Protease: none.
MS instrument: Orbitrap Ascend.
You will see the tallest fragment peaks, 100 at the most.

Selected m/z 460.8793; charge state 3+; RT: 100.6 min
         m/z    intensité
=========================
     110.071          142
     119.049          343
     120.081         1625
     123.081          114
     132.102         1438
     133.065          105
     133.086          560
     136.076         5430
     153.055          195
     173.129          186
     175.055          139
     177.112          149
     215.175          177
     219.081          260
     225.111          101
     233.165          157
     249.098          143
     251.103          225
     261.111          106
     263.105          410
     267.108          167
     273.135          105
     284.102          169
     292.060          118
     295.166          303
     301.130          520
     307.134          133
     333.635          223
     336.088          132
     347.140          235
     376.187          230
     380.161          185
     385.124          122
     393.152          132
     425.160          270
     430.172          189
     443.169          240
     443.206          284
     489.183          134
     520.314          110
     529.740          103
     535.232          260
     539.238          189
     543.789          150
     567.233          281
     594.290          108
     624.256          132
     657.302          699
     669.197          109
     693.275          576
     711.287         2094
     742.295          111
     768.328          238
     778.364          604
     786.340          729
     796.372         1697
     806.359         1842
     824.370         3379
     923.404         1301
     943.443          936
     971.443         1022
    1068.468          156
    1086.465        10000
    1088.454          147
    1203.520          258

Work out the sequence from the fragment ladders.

The precursor m/z of 460.8793 at charge 3+ translates to a neutral mass of 1379.616 Da.

b series, read from the N-terminus, starting from a proton (1.007):
b2 301.130: +300.123 = a mass that would fit H + Y, or N + W
b3 430.172: +129.042 = E
b4 567.233: +137.061 = H
b5 624.256: +57.023 = G
b6 711.287: +87.031 = S
b7 824.370: +113.083 = L/I
b8 971.443: +147.073 = F
b9 1086.465: +115.022 = D
Last b ion to whole peptide (MH+, less water): 276.15 = a mass that would fit L/I + Y

Putting the steps together: <300.123>EHGSLFD<276.15>. This is not a full sequence. L is written for L/I.

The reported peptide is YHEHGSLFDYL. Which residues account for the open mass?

Gap 300.123 -> YH (300.122)
Gap 276.15 -> YL (276.147)
Its calculated mass is 1379.615 Da, and the precursor gives 1379.616.

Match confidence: 99%
What each peak is:
132.102 y1
295.166 y2
301.130 b2
430.172 b3
567.233 b4
624.256 b5
711.287 b6
824.370 b7
971.443 b8
1086.465 b9
693.275 b6-H2O
347.140 b6-H2O^2
806.359 b7-H2O
273.135 a2
539.238 a4
796.372 a7
943.443 a8
249.098 int HE-H2O
263.105 int FD
267.108 int HE
376.187 int LFD
110.071 imm(H)
120.081 imm(F)
136.076 imm(Y)